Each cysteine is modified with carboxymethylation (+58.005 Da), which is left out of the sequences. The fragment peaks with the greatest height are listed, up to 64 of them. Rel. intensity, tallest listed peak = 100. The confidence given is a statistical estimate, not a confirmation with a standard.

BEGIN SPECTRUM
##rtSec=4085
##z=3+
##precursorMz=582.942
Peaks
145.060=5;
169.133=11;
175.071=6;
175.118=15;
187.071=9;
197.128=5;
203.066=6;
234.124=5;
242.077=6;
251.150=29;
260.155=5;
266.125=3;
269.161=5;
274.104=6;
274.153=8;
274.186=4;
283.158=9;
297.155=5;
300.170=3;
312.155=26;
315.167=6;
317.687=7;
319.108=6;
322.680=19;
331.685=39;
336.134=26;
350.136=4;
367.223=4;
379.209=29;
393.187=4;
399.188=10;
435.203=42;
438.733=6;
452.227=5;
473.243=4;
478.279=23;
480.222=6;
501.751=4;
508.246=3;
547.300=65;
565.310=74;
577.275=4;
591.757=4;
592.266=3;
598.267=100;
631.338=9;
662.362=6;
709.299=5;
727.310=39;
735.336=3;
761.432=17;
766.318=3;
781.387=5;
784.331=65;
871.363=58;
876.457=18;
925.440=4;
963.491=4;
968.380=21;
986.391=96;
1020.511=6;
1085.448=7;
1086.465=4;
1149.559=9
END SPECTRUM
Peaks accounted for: 175.118 (y1) | 336.134 (y2) | 435.203 (y3) | 598.267 (y4) | 727.310 (y5) | 784.331 (y6) | 871.363 (y7) | 986.391 (y8) | 1085.448 (y9) | 591.757 (y10++) | 251.150 (b2) | 379.209 (b3) | 478.279 (b4) | 565.310 (b5) | 283.158 (b5++) | 662.362 (b6) | 331.685 (b6++) | 761.432 (b7) | 876.457 (b8) | 438.733 (b8++) | 963.491 (b9) | 1020.511 (b10) | 1149.559 (b11) | 319.108 (y2-NH3) | 709.299 (y5-H2O) | 766.318 (y6-H2O) | 968.380 (y8-H2O) | 547.300 (b5-H2O) | 274.153 (b5-H2O++) | 322.680 (b6-H2O++) | 473.243 (b9-H2O++) | 501.751 (b10-H2O++) | 145.060 (int. SG) | 169.133 (int. PV-CO) | 175.071 (int. DS-CO) | 187.071 (int. GE) | 197.128 (int. PV) | 203.066 (int. DS) | 266.125 (int. HQ) | 274.104 (int. SGE) | 297.155 (int. QVS-H2O) | 312.155 (int. PVD) | 315.167 (int. QVS) | 350.136 (int. GEY) | 399.188 (int. SPVD) | 452.227 (int. HQVS)
Best match: LHQVSPVDSGEYVCR
Certainty: firm
Modifications: only the fixed ones | Cleavages seen: 13 of 14 | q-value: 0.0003 | Organism: Mus musculus | Order not fixed by the main ion series: L1-H2

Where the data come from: The biological source of the sample is Mus musculus. The digest was prepared with trypsin. Acquisition instrument: Orbitrap Fusion.